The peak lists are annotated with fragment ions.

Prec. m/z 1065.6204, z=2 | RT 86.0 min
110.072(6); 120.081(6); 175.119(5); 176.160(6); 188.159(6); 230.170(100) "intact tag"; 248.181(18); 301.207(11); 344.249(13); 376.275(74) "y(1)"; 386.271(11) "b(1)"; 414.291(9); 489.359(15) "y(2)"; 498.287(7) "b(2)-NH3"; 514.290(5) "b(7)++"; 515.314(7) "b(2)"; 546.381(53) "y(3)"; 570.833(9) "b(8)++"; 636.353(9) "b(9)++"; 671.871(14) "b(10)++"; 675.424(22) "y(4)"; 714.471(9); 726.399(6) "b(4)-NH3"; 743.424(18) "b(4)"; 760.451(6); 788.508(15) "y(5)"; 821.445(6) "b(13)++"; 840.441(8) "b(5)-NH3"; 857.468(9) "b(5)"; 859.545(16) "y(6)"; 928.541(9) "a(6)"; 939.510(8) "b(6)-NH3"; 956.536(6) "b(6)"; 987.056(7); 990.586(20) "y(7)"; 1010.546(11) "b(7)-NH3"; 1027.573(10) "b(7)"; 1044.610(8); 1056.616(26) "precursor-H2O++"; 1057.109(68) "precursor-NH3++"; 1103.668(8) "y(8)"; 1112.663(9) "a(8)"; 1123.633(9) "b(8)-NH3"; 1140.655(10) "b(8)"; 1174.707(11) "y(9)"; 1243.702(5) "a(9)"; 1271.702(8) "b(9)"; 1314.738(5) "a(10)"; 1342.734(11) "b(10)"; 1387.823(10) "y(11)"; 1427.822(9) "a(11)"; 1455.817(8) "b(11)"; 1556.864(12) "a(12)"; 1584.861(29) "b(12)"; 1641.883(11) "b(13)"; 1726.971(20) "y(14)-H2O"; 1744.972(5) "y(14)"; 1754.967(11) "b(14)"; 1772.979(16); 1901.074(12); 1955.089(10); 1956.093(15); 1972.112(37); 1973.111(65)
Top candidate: [TMT6plex]-REVENVAIMALEGLK[TMT6plex] [0.99]
Theoretical neutral mass: 2129.2284 Da
Intensity explained: 74%
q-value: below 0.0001
Source protein: Creatine kinase S-type, mitochondrial (CKMT2, F6X8T2)
Taxon: Equus caballus
Neutral mass: 2129.226 Da
Order not fixed by the main ion series: V3-E4

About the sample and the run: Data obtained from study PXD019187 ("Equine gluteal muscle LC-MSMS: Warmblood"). Sample organism: Equus caballus. Conditions of this sample: strain: Warmblood; material: gluteus medius muscle; mixed groups: myofibrillar myopathy and control horses in one TMT10 set; extract: RIPA buffer protein extract, tryptic peptides. Proteins were cut into peptides with trypsin. The mass spectrometer was Q Exactive HF.